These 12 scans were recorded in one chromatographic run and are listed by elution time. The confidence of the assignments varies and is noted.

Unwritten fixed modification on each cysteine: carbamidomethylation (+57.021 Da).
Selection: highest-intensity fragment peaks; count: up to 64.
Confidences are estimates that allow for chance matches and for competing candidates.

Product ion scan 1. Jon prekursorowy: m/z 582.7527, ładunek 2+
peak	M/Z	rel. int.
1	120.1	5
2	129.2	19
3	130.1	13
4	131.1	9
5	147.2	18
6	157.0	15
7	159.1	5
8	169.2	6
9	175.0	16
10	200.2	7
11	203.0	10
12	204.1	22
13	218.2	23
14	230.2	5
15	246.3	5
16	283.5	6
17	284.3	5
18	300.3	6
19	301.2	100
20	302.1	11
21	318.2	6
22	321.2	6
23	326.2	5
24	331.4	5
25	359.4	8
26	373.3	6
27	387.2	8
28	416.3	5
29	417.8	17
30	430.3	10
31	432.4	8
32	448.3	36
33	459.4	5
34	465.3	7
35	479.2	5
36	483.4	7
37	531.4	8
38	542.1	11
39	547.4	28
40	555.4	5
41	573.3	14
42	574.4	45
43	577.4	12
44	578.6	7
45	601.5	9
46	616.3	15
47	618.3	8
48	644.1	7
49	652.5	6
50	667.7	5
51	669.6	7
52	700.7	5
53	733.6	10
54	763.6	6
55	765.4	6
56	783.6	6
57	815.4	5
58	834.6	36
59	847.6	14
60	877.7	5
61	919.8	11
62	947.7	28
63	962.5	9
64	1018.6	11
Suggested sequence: SDDNWVM(+15.99)PGK
Estimated confidence: firm, 99%
Theoretical neutral mass: 1163.4917 Da
Explained intensity: 42%
Residues the ladder does not order: S1-D2
Peak annotations: 147.2 -> y1 | 204.1 -> y2 | 301.2 -> y3 | 448.3 -> y4 | 547.4 -> y5 | 733.6 -> y6 | 847.6 -> y7 | 962.5 -> y8 | 203.0 -> b2 | 318.2 -> b3 | 432.4 -> b4 | 618.3 -> b5 | 1018.6 -> b9 | 129.2 -> y1-18 | 430.3 -> y4-18 | 300.3 -> b3-18 | 175.0 -> a2 | 159.1 -> immonium W

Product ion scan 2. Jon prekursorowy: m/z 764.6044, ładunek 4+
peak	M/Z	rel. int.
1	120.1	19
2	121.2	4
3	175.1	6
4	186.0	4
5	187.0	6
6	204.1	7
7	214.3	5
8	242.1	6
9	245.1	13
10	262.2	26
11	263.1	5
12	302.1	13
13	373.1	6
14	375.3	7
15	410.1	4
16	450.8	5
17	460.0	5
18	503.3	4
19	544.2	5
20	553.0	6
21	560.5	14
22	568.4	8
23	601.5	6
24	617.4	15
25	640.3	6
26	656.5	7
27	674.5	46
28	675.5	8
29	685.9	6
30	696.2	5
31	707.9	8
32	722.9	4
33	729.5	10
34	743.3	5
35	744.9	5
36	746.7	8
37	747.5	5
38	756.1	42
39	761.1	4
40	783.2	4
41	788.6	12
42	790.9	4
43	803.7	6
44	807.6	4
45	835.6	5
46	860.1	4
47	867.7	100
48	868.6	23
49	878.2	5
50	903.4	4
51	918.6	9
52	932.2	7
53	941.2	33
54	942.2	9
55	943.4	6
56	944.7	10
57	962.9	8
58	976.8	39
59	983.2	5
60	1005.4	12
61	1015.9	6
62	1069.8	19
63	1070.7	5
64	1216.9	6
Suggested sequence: FRGEMTILDGRGGGGGGDFAGEDEGGGQISR
Estimated confidence: firm, 99%
Theoretical neutral mass: 3054.3850 Da
Explained intensity: 54%
Residues the ladder does not order: F1-I7, L8-G13, G14-D18, D23-E24
Peak annotations: 175.1 -> y1 | 262.2 -> y2 | 375.3 -> y3 | 503.3 -> y4 | 560.5 -> y5 | 617.4 -> y6 | 674.5 -> y7 | 918.6 -> y9 | 460.0 -> y9(2+) | 553.0 -> y11(2+) | 835.6 -> b7 | 696.2 -> b13(2+) | 867.7 -> b18(2+) | 941.2 -> b19(2+) | 976.8 -> b20(2+) | 1005.4 -> b21(2+) | 1069.8 -> b22(2+) | 656.5 -> y7-18 | 120.1 -> immonium F | 675.5 -> y7 iso1

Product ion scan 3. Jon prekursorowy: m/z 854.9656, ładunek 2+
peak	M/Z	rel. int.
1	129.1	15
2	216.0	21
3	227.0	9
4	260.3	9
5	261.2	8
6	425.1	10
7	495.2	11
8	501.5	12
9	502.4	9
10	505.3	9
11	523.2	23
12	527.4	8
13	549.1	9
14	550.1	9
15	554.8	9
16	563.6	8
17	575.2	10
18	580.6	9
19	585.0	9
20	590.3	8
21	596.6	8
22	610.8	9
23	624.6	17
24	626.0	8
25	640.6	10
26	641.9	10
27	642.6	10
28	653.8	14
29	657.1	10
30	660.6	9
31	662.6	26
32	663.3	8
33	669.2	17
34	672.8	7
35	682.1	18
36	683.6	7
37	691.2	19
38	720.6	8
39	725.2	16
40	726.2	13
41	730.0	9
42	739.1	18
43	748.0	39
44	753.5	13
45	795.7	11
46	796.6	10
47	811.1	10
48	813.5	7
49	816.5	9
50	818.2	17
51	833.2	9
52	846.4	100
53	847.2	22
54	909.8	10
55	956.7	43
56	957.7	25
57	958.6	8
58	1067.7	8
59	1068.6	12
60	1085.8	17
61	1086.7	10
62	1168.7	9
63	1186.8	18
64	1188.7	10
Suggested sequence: TNIGHTEPTSGLAGLLK
Estimated confidence: firm, 99%
Theoretical neutral mass: 1707.9155 Da
Explained intensity: 40%
Residues the ladder does not order: T1-I3, P8-L12, A13-L15, L16-K17
Peak annotations: 260.3 -> y2 | 501.5 -> y5 | 956.7 -> y10 | 1085.8 -> y11 | 1186.8 -> y12 | 662.6 -> y13(2+) | 691.2 -> y14(2+) | 523.2 -> b5 | 624.6 -> b6 | 753.5 -> b7 | 505.3 -> b5-18 | 495.2 -> a5 | 1067.7 -> y11-18 or a11 | 846.4 -> parent-18(2+) | 957.7 -> y10 iso1 | 1086.7 -> y11 iso1

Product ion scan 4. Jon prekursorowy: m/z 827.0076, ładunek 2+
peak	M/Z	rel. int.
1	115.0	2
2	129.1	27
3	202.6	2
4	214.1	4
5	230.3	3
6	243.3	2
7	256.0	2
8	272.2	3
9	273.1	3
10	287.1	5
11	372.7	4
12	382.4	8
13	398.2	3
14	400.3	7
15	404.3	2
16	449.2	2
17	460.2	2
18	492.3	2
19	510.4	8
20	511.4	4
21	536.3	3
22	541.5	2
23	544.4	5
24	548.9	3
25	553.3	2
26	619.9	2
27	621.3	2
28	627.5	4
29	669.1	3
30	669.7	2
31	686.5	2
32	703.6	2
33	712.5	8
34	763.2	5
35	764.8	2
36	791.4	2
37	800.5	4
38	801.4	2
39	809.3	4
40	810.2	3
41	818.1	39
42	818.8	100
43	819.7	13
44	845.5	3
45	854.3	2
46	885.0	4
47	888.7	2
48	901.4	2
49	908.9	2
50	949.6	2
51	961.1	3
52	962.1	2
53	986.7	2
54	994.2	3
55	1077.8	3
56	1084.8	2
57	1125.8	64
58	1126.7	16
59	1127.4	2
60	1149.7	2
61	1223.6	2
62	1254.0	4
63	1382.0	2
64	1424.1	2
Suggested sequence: QTGLKPSAVVIVATIR
Estimated confidence: good, 90%
Theoretical neutral mass: 1651.9985 Da
Explained intensity: 41%
Residues the ladder does not order: P6-S7, A8-V12, A13-R16
Peak annotations: 460.2 -> y4 | 1125.8 -> y11 | 1254.0 -> y12 | 627.5 -> y12(2+) | 1424.1 -> y14 | 763.2 -> y15(2+) | 230.3 -> b2 | 287.1 -> b3 | 400.3 -> b4 | 712.5 -> b7 | 382.4 -> b4-18 | 510.4 -> b5-18 | 1077.8 -> b11-17 | 818.1 -> parent-18(2+) | 1126.7 -> y11 iso1

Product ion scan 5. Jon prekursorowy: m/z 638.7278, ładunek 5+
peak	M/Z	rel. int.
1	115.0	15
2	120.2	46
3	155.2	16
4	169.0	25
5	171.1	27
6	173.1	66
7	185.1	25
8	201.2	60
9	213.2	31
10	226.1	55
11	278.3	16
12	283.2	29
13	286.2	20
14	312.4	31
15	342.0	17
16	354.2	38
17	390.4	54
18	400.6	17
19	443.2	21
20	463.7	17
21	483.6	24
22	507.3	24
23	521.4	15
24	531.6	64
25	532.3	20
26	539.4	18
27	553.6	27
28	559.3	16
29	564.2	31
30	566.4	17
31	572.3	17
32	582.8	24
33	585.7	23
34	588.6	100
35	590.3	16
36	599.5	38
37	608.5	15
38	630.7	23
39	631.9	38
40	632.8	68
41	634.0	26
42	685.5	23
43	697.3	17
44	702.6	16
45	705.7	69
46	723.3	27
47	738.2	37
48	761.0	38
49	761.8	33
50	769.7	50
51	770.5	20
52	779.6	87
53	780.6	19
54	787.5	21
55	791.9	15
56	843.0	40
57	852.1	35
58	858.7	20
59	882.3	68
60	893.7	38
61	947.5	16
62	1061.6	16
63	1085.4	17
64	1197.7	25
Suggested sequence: AEELLREIDGAVMPQQFSNPANPEIHRK
Estimated confidence: firm, 99%
Theoretical neutral mass: 3188.6037 Da
Explained intensity: 41%
Residues the ladder does not order: A1-E2, E3-L4, L5-G10, V12-M13, P14-Q15, Q16-N19, P20-A21, I25-K28
Peak annotations: 553.6 -> y4 | 342.0 -> y5(2+) | 779.6 -> y6 | 390.4 -> y6(2+) | 893.7 -> y7 | 531.6 -> y9(2+) | 769.7 -> y13(2+) | 882.3 -> y15(2+) | 201.2 -> b2 | 443.2 -> b4 | 564.2 -> b10(2+) | 1197.7 -> b11 | 599.5 -> b11(2+) | 173.1 -> a2 | 588.6 -> y15(3+) or y10(2+) | 947.5 -> y16(2+) or y8-17 | 120.2 -> immonium F | 780.6 -> y6 iso1

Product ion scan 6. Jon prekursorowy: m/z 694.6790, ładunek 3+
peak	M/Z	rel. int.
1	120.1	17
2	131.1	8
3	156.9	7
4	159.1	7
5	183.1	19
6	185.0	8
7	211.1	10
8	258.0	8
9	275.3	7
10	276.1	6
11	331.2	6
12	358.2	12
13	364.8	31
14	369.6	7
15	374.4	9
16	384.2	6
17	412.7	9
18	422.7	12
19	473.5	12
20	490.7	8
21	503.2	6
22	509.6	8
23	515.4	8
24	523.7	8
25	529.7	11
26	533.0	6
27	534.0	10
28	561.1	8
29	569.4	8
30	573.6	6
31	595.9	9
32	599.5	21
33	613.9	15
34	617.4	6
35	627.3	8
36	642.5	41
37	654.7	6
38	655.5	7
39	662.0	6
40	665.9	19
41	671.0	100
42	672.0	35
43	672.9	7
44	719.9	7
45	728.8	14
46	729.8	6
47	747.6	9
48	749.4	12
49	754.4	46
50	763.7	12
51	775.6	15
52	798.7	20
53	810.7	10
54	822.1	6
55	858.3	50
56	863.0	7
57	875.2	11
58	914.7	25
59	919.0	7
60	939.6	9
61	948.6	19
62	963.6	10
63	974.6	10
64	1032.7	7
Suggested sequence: ASPLFAGMEFSTDPEQVKK
Estimated confidence: good, 90%
Theoretical neutral mass: 2081.0139 Da
Explained intensity: 26%
Residues the ladder does not order: P3-G7, M8-D13, P14-Q16
Peak annotations: 275.3 -> y2 | 374.4 -> y3 | 364.8 -> y6(2+) | 719.9 -> y12(2+) | 642.5 -> y17(3+) | 671.0 -> y18(3+) | 159.1 -> b2 | 131.1 -> a2 | 120.1 -> immonium F

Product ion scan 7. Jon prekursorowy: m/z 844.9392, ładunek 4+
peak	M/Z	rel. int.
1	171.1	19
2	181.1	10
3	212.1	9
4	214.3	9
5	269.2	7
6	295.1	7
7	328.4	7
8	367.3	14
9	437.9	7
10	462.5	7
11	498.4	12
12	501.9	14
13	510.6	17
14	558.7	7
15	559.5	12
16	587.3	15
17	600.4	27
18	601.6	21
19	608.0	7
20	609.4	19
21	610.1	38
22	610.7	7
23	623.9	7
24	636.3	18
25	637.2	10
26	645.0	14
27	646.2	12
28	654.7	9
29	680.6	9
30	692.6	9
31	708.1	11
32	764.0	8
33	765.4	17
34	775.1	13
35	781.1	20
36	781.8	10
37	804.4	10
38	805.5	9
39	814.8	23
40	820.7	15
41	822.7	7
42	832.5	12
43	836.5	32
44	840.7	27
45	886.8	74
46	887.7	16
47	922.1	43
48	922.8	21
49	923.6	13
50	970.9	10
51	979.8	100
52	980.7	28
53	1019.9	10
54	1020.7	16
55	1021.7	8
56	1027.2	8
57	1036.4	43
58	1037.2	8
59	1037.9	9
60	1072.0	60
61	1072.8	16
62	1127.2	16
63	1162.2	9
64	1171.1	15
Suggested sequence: QIAMHVAATNPTALDASGVDQAVVERESNILR
Estimated confidence: good, 90%
Theoretical neutral mass: 3375.7205 Da
Explained intensity: 39%
Residues the ladder does not order: Q1-T9, P11-T12, S17-A22, V23-R32
Peak annotations: 608.0 -> y10(2+) | 886.8 -> y16(2+) | 922.1 -> y17(2+) | 979.8 -> y18(2+) | 1036.4 -> y19(2+) | 1072.0 -> y20(2+) | 1171.1 -> y22(2+) | 781.1 -> y22(3+) | 462.5 -> b9(2+) | 498.4 -> y4-17 | 1027.2 -> y19-18(2+) | 295.1 -> b3-18 | 804.4 -> b8-18 | 840.7 -> parent-18(4+)

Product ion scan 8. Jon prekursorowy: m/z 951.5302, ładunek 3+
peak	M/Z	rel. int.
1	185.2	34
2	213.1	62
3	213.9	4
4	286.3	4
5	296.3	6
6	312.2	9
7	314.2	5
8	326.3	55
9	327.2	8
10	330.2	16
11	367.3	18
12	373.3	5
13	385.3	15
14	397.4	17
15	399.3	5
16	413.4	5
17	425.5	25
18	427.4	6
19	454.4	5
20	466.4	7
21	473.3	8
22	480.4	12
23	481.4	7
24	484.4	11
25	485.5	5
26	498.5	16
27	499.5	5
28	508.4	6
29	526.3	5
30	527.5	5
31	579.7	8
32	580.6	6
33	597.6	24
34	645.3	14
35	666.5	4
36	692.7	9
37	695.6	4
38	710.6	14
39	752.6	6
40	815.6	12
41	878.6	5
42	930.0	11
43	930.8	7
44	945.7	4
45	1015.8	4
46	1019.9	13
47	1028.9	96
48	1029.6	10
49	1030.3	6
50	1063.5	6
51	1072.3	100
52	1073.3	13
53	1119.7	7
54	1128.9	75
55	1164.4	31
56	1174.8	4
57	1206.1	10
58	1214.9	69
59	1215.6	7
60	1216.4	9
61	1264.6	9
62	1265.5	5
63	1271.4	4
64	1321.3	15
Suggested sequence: LVLVTAISPTPAGEGKTTTTVGLGDALNR
Estimated confidence: good, 90%
Theoretical neutral mass: 2851.5655 Da
Explained intensity: 71%
Residues the ladder does not order: L1-V2, P9-T10, P11-E14, G15-T19, T20-V21, G22-L23, G24-D25, A26-R29
Peak annotations: 473.3 -> y4 | 645.3 -> y6 | 815.6 -> y8 | 1015.8 -> y10 | 752.6 -> y15(2+) | 930.0 -> y19(2+) | 1028.9 -> y21(2+) | 1072.3 -> y22(2+) | 1128.9 -> y23(2+) | 1164.4 -> y24(2+) | 1214.9 -> y25(2+) | 1264.6 -> y26(2+) | 213.1 -> b2 | 326.3 -> b3 | 425.5 -> b4 | 526.3 -> b5 | 597.6 -> b6 | 710.6 -> b7 | 385.3 -> y3-17 | 1119.7 -> y23-18(2+) | 666.5 -> b14-18(2+) | 185.2 -> a2 | 397.4 -> a4 | 498.5 -> a5 or b10(2+) | 945.7 -> parent-18(3+)

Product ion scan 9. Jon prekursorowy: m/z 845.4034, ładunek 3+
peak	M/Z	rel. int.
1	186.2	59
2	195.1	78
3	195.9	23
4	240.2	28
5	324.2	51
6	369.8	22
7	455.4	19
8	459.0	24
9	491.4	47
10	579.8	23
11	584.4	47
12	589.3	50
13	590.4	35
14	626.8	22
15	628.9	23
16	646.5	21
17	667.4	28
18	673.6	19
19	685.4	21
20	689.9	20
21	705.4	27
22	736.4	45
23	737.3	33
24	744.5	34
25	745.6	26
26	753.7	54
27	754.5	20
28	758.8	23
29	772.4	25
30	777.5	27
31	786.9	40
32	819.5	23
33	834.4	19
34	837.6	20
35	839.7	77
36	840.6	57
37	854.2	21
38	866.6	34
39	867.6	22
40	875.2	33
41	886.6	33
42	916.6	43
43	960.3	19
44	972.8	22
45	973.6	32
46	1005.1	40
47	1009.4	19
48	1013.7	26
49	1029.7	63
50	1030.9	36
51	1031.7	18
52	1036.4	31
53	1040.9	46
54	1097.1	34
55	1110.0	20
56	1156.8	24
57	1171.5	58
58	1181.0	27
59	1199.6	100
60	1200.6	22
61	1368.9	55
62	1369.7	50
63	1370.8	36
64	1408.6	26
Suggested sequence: HGFLAFNEIHPDYYQIPMADR
Estimated confidence: firm, 99%
Theoretical neutral mass: 2533.1849 Da
Explained intensity: 34%
Residues the ladder does not order: H1-G2, N7-E8, P11-D12, Y13-I16, P17-D20
Peak annotations: 589.3 -> y5 | 1156.8 -> y9 | 1368.9 -> y11 | 753.7 -> y12(2+) | 1005.1 -> y16(2+) | 1040.9 -> y17(2+) | 1097.1 -> y18(2+) | 195.1 -> b2 | 455.4 -> b4 | 673.6 -> b6 | 916.6 -> b8 | 459.0 -> b8(2+) | 1029.7 -> b9 | 689.9 -> b12(2+) | 973.6 -> b16(2+) | 1181.0 -> b20(2+) | 324.2 -> b3-18 | 839.7 -> parent-18(3+)

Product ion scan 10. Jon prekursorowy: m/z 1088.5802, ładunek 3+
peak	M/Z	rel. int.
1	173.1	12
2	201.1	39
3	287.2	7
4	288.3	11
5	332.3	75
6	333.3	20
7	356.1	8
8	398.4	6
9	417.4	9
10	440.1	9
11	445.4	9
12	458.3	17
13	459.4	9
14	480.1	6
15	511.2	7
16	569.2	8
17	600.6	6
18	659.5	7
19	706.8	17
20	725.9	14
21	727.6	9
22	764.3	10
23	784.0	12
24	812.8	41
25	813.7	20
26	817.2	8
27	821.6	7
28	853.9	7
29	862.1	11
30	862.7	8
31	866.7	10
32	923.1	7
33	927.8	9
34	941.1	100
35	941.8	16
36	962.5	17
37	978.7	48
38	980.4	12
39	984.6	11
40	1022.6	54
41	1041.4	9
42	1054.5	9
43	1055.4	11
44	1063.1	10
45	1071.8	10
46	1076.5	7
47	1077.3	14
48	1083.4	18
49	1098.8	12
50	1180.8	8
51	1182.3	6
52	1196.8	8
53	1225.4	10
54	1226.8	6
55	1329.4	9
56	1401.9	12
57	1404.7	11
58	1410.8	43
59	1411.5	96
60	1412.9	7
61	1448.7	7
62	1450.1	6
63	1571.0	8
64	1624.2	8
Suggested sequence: TVMIPEENAKDIAEVPDSVKNGLEIIPVSR
Estimated confidence: good, 90%
Theoretical neutral mass: 3262.7119 Da
Explained intensity: 25%
Residues the ladder does not order: P5-K10, D11-A13, D17-I26, P27-R30
Peak annotations: 458.3 -> y4 | 764.3 -> y14(2+) | 1624.2 -> y15 | 812.8 -> y15(2+) | 862.1 -> y16(2+) | 1076.5 -> y20(2+) | 1055.4 -> y29(3+) | 201.1 -> b2 | 332.3 -> b3 | 445.4 -> b4 | 1412.9 -> b13 | 173.1 -> a2 | 706.8 -> b13(2+) or y13(2+)

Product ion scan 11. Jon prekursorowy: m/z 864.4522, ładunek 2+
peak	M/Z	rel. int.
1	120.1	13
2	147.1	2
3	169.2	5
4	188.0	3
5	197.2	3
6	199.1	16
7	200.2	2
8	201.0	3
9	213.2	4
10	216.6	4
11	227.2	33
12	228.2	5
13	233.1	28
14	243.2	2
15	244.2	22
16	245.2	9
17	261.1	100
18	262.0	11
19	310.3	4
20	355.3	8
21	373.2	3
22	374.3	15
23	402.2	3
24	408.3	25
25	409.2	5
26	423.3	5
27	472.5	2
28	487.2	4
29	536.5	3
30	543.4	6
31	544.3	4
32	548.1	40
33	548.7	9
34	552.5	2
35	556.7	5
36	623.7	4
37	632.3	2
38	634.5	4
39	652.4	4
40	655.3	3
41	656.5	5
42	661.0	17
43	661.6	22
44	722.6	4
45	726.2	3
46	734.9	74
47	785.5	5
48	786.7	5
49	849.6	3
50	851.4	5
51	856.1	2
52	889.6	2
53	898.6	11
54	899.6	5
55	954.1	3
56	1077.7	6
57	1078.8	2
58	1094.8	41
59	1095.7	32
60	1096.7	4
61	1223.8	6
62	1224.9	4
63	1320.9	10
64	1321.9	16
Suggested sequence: MEFPEPVIEIAVEPK
Estimated confidence: firm, 99%
Theoretical neutral mass: 1726.8852 Da
Explained intensity: 72%
Residues the ladder does not order: M1-E2, P6-V7
Peak annotations: 147.1 -> y1 | 244.2 -> y2 | 373.2 -> y3 | 472.5 -> y4 | 543.4 -> y5 | 656.5 -> y6 | 785.5 -> y7 | 898.6 -> y8 | 1094.8 -> y10 | 548.1 -> y10(2+) | 1223.8 -> y11 | 1320.9 -> y12 | 661.0 -> y12(2+) | 734.9 -> y13(2+) | 261.1 -> b2 | 408.3 -> b3 | 634.5 -> b5 | 227.2 -> y2-17 | 355.3 -> y3-18 | 1077.7 -> y10-17 | 243.2 -> b2-18 | 487.2 -> b4-18 | 233.1 -> a2 | 120.1 -> immonium F | 409.2 -> b3 iso1 | 899.6 -> y8 iso1 | 1078.8 -> y10-17 iso1 | 1095.7 -> y10 iso1 | 1224.9 -> y11 iso1

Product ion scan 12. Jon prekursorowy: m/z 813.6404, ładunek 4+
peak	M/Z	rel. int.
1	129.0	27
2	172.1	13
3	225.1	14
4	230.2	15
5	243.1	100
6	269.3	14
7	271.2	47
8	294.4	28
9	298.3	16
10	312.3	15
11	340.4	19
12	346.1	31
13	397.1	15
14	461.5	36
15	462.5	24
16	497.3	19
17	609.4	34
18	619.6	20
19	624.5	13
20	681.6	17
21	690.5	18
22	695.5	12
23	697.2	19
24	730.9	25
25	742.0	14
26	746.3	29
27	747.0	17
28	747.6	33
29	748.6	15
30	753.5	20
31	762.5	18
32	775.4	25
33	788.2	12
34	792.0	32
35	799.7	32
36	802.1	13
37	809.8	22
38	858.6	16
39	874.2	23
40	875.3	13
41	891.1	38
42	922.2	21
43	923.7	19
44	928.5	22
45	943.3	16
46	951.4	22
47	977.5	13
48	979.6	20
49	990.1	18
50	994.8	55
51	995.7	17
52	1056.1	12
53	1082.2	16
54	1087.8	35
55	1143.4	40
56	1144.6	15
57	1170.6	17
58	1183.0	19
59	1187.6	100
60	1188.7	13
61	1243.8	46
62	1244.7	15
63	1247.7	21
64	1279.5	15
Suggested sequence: not identified

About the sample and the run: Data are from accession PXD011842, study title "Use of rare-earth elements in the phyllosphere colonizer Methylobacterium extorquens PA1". Organism of origin: Methylorubrum extorquens PA1. Cells lysed in 8 M urea by sonication, reduced with TCEP, alkylated with iodoacetamide, trypsin-digested, C18-desalted; nanoLC on a 50 cm EASY-Spray C18 column, Orbitrap Fusion DDA top-speed with HCD and ion-trap MS2. Conditions of this sample: strain: PA1; material: bacterial cells. Digestion protease: trypsin. Precursors were fragmented using HCD; instrument: Orbitrap Fusion. Low-resolution MS/MS; allow 0.5 m/z on fragment masses.